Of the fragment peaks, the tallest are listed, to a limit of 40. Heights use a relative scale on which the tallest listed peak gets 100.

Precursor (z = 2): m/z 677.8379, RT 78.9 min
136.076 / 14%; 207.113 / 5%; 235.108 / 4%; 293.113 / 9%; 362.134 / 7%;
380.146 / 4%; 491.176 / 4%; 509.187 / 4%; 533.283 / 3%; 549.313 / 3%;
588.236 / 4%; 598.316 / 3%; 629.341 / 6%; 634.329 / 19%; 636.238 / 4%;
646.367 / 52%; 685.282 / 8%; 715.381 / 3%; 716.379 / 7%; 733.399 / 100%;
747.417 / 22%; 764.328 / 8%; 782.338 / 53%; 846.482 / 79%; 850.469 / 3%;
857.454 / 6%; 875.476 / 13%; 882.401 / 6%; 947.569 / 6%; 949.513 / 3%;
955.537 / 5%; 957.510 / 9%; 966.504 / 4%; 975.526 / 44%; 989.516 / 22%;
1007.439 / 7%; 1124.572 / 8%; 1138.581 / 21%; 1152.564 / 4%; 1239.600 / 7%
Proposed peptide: ESYEISPFINR (0.99)
Modifications: none
Calculated monoisotopic mass: 1353.6565 Da
Error: +3.5 ppm
Explained intensity: 62%
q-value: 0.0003
From protein: Matrix Gla protein (Mgp, P19788)
Residues: 27-37
Organism: Mus musculus
Neutral mass: 1353.661 Da
Termini: one end was not made by the enzyme
Order not fixed by the main ion series: E1-S2, F8-R11
Ion assignments: 733.399 -> y6, 846.482 -> y7, 646.367 -> y5, 975.526 -> y8, 1138.581 -> y9, 136.076 -> imm. Y, 293.113 -> int YE, 957.510 -> y8-H2O, 716.379 -> y6-NH3, 362.134 -> b3-H2O, 629.341 -> y5-NH3, 491.176 -> b4-H2O, 509.187 -> b4, 380.146 -> b3, 715.381 -> y6-H2O, 549.313 -> y4

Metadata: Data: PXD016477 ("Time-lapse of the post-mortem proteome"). Material from Mus musculus was analysed. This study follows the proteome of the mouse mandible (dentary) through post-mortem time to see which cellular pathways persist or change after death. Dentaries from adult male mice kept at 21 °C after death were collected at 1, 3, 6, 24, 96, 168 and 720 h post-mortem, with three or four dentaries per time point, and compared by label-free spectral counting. Sample conditions: strain: CBB6F1; material: mandible (dentary); genotype: wild type; treatment: post-mortem at 21 °C; time: 24 h post-mortem. Enzyme: trypsin. Instrument | Q Exactive.